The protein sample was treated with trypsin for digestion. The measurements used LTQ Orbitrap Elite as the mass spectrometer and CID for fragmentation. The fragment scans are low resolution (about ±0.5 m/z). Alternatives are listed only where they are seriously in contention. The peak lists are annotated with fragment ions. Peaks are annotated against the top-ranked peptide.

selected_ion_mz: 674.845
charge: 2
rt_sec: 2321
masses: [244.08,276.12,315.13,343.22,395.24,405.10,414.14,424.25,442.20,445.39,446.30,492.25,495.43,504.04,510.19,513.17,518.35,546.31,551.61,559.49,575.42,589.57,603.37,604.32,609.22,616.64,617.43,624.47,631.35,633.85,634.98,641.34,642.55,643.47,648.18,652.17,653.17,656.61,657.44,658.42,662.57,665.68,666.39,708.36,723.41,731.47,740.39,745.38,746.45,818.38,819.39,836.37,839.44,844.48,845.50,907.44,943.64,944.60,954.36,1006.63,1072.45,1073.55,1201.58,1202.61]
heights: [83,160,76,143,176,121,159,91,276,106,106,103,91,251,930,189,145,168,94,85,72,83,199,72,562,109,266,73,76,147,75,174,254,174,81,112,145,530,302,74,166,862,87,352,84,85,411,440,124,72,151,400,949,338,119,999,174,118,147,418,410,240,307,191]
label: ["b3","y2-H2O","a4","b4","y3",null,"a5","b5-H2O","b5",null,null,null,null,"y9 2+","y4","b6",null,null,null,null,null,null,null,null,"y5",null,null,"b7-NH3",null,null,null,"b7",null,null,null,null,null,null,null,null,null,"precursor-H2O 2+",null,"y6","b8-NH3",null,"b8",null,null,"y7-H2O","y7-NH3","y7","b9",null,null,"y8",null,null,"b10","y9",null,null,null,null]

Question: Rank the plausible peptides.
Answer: GGEVVAQVVDTM(ox)K
Confidence: near certain

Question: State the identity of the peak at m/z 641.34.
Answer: The signal at m/z 641.34 corresponds to b7, namely the first 7 residues (GGEVVAQ), charge 1+.

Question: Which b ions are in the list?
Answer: b3, b4, b5, b6, b7, b8, b9 and b10.

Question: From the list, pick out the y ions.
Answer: y3, y4, y5, y6, y7, y8 and y9.